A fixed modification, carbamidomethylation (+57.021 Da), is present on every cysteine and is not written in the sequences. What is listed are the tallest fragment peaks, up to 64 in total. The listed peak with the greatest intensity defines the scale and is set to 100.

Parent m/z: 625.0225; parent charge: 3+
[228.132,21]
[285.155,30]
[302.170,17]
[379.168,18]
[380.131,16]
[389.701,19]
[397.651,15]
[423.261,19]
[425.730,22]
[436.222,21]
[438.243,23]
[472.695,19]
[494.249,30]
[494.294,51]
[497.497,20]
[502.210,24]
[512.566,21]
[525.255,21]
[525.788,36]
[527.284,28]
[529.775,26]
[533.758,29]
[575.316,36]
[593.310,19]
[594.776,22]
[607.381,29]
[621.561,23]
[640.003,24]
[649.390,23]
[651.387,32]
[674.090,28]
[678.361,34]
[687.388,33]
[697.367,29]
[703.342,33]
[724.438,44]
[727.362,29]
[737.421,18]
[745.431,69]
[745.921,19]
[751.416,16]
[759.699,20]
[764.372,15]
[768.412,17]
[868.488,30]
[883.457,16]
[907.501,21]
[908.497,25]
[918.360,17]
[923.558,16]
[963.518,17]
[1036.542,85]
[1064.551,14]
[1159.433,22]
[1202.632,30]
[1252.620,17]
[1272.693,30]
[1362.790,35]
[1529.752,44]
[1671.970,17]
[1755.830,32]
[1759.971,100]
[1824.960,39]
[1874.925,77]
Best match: IGNVQVLLEYHIAYLK
Confidence: very strong, 99%
Molecular formula: C89H141N21O23 | Share of listed intensity explained: 28% | Protein: RNA-binding protein FXR1 (Fxr1, Q61584) | Precursor neutral mass: 1872.046 Da | Specificity: one end was not made by the enzyme
Ions assigned: 423.261 -> y3 | 494.294 -> y4 | 607.381 -> y5 | 907.501 -> y7 | 1036.542 -> y8 | 575.316 -> y9++ | 745.431 -> y12++ | 1759.971 -> y15 | 285.155 -> b3 | 724.438 -> b7 | 908.497 -> y7 iso1

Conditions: Origin (species): Mus musculus. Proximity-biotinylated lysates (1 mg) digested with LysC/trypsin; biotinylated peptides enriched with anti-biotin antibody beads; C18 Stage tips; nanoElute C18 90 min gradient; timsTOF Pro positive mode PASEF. Experimental condition: treatment: proximity-dependent biotinylation of Lima1 interactors; extract: anti-biotin antibody enrichment of biotinylated peptides. Enzyme used for proteolysis: trypsin. The instrument in this experiment was timsTOF Pro. Fragments with a clear isotope pattern were recalculated as singly charged ions.